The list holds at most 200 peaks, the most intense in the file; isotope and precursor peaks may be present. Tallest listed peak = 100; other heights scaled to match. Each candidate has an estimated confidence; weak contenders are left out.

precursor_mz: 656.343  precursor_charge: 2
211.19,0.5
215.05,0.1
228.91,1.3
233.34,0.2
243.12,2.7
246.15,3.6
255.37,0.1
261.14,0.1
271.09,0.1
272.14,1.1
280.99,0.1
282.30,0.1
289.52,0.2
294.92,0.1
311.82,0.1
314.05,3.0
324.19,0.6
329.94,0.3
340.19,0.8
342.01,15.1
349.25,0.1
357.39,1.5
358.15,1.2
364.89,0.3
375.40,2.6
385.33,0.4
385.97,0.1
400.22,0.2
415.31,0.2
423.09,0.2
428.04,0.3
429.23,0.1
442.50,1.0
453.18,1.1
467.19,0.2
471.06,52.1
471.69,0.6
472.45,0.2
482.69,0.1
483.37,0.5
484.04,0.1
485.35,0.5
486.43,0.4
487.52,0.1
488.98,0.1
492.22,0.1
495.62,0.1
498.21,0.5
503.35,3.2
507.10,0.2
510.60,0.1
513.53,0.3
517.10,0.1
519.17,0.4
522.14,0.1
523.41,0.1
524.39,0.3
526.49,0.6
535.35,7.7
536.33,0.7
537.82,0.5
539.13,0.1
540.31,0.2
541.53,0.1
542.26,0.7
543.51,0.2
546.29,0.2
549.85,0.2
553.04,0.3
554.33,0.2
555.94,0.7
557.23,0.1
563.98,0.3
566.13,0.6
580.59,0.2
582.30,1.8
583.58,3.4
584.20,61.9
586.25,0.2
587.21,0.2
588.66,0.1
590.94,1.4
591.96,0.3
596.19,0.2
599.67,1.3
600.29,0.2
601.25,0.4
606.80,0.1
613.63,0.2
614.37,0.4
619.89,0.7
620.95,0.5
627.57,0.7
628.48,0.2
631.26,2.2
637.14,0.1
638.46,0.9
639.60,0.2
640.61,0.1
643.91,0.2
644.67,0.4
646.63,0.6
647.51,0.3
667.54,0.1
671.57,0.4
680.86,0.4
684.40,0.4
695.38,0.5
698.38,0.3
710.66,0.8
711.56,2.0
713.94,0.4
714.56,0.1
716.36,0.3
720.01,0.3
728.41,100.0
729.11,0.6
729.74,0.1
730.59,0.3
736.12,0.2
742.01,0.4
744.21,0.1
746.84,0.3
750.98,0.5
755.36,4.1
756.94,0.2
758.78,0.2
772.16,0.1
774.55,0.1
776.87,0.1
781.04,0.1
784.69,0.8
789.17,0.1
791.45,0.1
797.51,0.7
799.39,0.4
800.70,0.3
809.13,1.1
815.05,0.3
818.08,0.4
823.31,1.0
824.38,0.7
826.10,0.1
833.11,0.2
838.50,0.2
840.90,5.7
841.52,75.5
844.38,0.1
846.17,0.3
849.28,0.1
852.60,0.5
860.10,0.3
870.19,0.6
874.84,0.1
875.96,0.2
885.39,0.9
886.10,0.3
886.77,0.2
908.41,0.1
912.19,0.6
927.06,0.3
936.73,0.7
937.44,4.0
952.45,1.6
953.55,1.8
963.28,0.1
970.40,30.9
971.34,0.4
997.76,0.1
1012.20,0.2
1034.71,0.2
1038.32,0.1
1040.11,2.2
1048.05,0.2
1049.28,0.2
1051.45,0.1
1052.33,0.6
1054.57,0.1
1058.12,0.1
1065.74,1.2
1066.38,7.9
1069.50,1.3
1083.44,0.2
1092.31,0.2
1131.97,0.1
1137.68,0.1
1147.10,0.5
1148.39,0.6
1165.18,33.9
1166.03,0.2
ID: [Acetyl]-AEVELPQQEVK, very high, 99%
Calculated mass: 1310.6718 Da
Bonds covered: 8 of 10
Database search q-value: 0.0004
Source protein: Small ribosomal subunit protein uS7c (LOC_Os11g29190, Q2R4A1)
Position in protein: 2-12
Precursor neutral mass: 1310.671 Da
Assigned peaks: 246.15 is y2, 375.40 is y3, 503.35 is y4, 631.26 is y5, 728.41 is y6, 841.52 is y7, 970.40 is y8, 535.35 is y9^2, 243.12 is b2, 342.01 is b3, 471.06 is b4, 584.20 is b5, 937.44 is b8, 1066.38 is b9, 314.05 is a3, 971.34 is y8 isotope

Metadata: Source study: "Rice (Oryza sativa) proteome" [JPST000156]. Sample from Oryza sativa. Recorded for this sample: material: undifferentiated cultured cells; extract: tryptic digest. Proteolysis: trypsin. Tandem mass spectra were obtained on LTQ Orbitrap. Low-resolution MS/MS; allow 0.5 m/z on fragment masses.